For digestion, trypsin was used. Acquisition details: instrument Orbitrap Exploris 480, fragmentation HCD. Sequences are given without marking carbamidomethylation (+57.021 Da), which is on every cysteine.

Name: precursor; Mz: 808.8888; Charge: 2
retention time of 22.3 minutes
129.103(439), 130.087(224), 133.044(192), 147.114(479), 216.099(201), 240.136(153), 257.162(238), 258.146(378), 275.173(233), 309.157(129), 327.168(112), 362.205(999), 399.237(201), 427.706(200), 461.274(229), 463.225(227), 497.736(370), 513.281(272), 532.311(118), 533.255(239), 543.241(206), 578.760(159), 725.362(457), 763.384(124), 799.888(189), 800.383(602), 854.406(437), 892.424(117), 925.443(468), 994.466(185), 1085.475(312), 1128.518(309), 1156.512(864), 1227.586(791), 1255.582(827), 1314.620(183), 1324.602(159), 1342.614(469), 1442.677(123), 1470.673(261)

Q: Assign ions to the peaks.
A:
* 129.103 = y(1)-18
* 130.087 = y(1)-17
* 133.044 = immonium C(cam)
* 147.114 = y(1)
* 216.099 = internal SQ
* 257.162 = y(2)-18
* 258.146 = y(2)-17
* 275.173 = y(2)
* 362.205 = y(3)
* 399.237 = b(3)
* 427.706 = b(7)^2
* 461.274 = y(4)
* 463.225 = b(8)^2
* 513.281 = b(4)
* 532.311 = y(5)
* 543.241 = b(9)^2
* 578.760 = b(10)^2
* 725.362 = b(6)
* 763.384 = y(7)
* 799.888 = precursor-18^2
* 800.383 = precursor-17^2
* 854.406 = b(7)
* 892.424 = y(8)
* 925.443 = b(8)
* 1085.475 = b(9)
* 1128.518 = a(10)
* 1156.512 = b(10)
* 1227.586 = a(11)
* 1255.582 = b(11)
* 1314.620 = a(12)
* 1324.602 = b(12)-18
* 1342.614 = b(12)
* 1442.677 = y(13)-18
* 1470.673 = b(13)

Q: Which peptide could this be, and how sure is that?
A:
1. RLENPDEACAVSQK (prob. 99%)